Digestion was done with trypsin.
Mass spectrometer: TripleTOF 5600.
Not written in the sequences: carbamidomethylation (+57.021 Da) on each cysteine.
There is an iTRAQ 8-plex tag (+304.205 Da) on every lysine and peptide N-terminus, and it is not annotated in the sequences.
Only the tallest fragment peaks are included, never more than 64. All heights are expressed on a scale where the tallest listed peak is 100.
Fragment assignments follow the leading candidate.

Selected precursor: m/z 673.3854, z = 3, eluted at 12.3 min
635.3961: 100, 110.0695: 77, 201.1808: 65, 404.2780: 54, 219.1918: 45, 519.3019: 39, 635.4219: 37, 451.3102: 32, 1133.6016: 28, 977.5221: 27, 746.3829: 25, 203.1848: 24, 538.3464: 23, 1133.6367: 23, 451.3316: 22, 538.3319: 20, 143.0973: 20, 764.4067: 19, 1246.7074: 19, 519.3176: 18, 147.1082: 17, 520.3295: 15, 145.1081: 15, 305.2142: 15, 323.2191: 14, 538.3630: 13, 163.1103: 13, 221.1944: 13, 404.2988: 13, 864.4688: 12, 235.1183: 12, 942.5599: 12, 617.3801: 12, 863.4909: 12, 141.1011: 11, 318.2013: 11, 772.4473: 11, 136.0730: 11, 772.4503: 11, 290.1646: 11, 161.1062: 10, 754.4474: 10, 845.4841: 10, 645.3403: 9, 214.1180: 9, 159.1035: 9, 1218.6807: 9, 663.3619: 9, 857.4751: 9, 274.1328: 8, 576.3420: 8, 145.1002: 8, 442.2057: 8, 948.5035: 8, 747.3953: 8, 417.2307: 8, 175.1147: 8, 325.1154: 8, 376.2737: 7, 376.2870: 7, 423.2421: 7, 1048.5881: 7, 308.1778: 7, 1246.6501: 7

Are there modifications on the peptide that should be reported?
Yes. Reportable: deamidation on N2.

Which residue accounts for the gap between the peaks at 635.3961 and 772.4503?
The spacing comes out at 137.0542. That corresponds to histidine (H), residue mass 137.0589.

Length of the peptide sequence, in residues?
14 residues long.

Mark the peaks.
451.31 [y1 +K], 538.35 [y2 +S], 635.40 [y3 +P], 318.20 [y3^2], 772.45 [y4 +H], 942.56 [y6 +GI], 404.28 [b1 +V], 519.30 [b2 +N(deam)], 663.36 [b4 +GS], 764.41 [b5 +T], 863.49 [b6 +V], 977.52 [b7 +N], 1133.60 [b9 +VG], 1246.71 [b10 +I], 520.33 [y2-H2O], 617.38 [y3-H2O], 754.45 [y4-H2O], 645.34 [b4-H2O], 746.38 [b5-H2O], 747.40 [b5-NH3], 376.29 [a1], 214.12 [internal-VN], 235.12 [internal-HP], 110.07 [Imm-H]

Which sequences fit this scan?
VN(deam)GSTVNVGIHPSK (0.99)

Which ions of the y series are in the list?
y1, y2, y3, y4 and y6.

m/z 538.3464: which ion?
Ion: y2. m/z: 538.3464. Corresponds to the last 2 residues (SK), charge 1+.

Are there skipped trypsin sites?
No.

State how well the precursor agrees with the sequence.
With a calculated m/z of 673.3879, the error comes to -3.7 ppm.